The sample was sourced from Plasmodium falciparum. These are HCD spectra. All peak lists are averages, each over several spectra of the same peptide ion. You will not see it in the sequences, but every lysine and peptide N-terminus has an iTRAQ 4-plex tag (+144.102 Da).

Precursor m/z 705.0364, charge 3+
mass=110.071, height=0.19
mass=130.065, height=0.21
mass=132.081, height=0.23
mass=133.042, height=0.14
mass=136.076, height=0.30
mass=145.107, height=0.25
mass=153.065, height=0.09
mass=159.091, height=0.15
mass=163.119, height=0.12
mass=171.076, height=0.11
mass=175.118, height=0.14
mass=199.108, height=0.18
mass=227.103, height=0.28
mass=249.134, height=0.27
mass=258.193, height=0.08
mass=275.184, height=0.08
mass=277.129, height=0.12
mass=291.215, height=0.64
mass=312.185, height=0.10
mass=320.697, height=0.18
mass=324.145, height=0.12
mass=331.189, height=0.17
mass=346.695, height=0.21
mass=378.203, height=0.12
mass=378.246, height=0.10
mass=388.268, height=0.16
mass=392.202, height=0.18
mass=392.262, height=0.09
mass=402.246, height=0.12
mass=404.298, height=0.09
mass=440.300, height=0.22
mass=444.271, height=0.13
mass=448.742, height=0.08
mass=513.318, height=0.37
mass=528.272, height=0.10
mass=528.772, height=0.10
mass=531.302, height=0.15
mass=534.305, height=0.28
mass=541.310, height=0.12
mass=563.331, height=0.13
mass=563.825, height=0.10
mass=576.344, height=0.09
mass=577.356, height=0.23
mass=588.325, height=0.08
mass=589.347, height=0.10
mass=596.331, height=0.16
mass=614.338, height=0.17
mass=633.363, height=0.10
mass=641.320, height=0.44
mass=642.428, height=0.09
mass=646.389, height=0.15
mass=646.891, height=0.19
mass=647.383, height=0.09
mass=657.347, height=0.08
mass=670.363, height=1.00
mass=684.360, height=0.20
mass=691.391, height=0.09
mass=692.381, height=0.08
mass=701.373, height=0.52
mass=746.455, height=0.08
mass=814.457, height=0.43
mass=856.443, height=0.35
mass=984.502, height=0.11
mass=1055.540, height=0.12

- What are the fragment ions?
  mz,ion
175.118,y1 +R
670.363,y6
856.443,y7 +W
984.502,y8 +Q
1055.540,y9 +A
528.272,y9++
641.320,y11++ +PE
331.189,b1 +W
444.271,b2 +L
531.302,b3 +S
614.338,b4-H2O
701.373,b5-H2O
814.457,b6-H2O
110.071,H immonium
159.091,W immonium
145.107,whole tag
528.772,y9++ isotope

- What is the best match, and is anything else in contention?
    WLSTSIPEAQWHSSLAR, probability 0.99

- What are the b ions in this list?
  b1, b2 and b3.